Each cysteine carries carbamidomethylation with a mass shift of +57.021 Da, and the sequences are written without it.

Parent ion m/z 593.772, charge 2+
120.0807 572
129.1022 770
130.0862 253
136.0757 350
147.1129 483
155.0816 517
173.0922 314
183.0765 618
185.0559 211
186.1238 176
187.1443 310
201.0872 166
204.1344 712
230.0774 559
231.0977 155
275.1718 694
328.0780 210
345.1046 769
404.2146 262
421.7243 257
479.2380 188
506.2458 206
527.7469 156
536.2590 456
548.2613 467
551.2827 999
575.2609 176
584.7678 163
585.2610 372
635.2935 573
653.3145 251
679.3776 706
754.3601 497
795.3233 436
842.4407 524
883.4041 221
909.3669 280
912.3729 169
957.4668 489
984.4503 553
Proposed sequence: DNDYKFEAGK
Reliability: 99%
Calculated mass: 1185.5302 Da; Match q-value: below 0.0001; Precursor neutral mass: 1185.529 Da; Residues the ladder does not order: none
Assignments: 120.08 = imm(F) | 129.10 = y1-H2O | 130.09 = y1-NH3 | 136.08 = imm(Y) | 147.11 = y1 | 173.09 = EA-CO internal | 183.08 = EA-H2O internal | 186.12 = y2-H2O | 201.09 = EA internal | 204.13 = y2 | 230.08 = b2 | 275.17 = y3 | 328.08 = b3-NH3 | 345.10 = b3 | 404.21 = y4 | 421.72 = y7++ | 479.24 = y8++ | 527.75 = y9-NH3++ | 536.26 = y9++ | 551.28 = y5 | 584.77 = precursor-H2O++ | 585.26 = precursor-NH3++ | 679.38 = y6 | 842.44 = y7 | 912.37 = b7 | 957.47 = y8

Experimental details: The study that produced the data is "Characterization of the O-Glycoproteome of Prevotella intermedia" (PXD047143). Species of origin: Prevotella intermedia ATCC 25611 = DSM 20706. Experimental condition: strain: ATCC 25611. The proteins had been digested by trypsin. Spectrometer: Orbitrap Fusion Lumos.